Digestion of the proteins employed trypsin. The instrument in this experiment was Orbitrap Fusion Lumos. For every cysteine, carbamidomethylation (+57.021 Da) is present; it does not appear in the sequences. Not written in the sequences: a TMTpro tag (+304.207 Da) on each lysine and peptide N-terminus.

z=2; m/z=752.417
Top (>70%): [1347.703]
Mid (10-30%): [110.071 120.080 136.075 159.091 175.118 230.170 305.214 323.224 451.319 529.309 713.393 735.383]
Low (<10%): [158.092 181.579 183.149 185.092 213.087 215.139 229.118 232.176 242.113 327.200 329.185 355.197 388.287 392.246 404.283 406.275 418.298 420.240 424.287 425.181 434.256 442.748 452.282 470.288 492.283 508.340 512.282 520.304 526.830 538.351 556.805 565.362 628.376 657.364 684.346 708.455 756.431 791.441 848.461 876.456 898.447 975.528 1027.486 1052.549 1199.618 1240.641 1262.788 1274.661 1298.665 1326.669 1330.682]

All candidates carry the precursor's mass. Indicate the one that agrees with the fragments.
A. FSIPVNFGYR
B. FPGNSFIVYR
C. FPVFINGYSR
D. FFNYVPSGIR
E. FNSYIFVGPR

Option D. Looking at matched b and y ions, we get 3 for A, 3 for B, 3 for C, 9 for D and 3 for E.

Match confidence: almost certain, 99%
Marked peaks: 120.080: imm. F; 136.075: imm. Y; 158.092: y(1)-NH3; 175.118: y(1); 242.113: int PSG; 305.214: intact tag; 355.197: int PSGI; 424.287: a(1); 425.181: int FNY; 452.282: b(1); 512.282: y(5)-NH3; 529.309: y(5); 628.376: y(6); 713.393: b(3); 791.441: y(7); 848.461: a(4); 876.456: b(4); 975.528: b(5); 1052.549: y(9)